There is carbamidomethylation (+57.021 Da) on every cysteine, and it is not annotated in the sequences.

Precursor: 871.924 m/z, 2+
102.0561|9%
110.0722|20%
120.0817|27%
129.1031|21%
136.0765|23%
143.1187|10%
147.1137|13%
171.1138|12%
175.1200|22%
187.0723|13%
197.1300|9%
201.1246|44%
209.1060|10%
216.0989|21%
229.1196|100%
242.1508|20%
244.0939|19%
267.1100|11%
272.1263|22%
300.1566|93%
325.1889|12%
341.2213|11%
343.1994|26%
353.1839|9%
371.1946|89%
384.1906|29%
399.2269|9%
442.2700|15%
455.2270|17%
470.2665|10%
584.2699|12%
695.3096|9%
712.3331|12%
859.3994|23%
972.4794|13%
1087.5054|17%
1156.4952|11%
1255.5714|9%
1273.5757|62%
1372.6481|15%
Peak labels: y3 +HEV (384.1906); y4 +A (455.2270); y5 +E (584.2699); y6 +Q (712.3331); y7 +F (859.3994); y8 +L (972.4794); y9 +D (1087.5054); y11 +GE (1273.5757); y12 +V (1372.6481); b2 +VE (229.1196); b3 +A (300.1566); b4 +A (371.1946); b5 +V (470.2665); y6-NH3 (695.3096); y11-H2O (1255.5714); b4-H2O (353.1839); a2 (201.1246); a4 (343.1994); a5 (442.2700); int. AV-CO (143.1187); int. AV (171.1138); int. GE (187.0723); int. AH (209.1060); int. AAV (242.1508); int. HE (267.1100); int. EAA (272.1263); imm E (102.0561); imm H (110.0722); imm F (120.0817)
First choice: VEAAVGEDLFQEAHEV
Estimated confidence: 99%
Other contenders: n/a
PTMs: none
Chemical formula: C76H115N19O28
Matched intensity: 82%
Bonds covered: 11 of 15
Source protein: Glutathione S-transferase theta-1 (GSTT1, P30711)
Organism: Homo sapiens

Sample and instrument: Organism(s): Homo sapiens. Conditions of this sample: method: Q Exactive, LC-MS/MS. Spectra were acquired by HCD fragmentation.